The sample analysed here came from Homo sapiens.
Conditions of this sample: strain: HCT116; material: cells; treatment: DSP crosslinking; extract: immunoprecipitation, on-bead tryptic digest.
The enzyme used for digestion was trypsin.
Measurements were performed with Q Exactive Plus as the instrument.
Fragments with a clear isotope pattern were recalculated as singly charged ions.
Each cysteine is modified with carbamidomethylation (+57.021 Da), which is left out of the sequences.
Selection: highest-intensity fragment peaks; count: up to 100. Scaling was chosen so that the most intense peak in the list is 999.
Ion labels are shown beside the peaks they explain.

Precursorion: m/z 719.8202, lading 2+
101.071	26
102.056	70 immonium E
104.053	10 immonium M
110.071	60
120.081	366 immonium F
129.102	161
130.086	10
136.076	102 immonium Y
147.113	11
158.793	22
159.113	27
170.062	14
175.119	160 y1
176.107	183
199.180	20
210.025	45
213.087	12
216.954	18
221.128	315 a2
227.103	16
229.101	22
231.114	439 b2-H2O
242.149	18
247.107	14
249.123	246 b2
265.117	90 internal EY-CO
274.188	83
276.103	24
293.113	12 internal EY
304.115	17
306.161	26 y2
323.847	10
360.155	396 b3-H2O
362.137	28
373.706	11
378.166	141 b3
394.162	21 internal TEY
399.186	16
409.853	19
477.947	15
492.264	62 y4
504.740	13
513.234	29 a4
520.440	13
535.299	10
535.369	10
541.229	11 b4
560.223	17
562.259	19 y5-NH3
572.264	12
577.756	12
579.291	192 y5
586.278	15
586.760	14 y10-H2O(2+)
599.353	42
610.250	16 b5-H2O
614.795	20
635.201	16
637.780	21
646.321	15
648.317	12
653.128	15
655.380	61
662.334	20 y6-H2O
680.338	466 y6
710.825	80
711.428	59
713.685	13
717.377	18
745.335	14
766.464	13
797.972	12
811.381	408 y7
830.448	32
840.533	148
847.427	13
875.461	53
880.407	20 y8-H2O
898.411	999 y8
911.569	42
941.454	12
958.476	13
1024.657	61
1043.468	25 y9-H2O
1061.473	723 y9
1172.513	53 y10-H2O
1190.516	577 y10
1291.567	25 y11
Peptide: FTEYSMTSSVMR, probability 99%
Precursor error: -0.7 ppm
Bond coverage: 10 of 11
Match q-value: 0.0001
Organism: Homo sapiens
Stretches of unproven order: S9-V10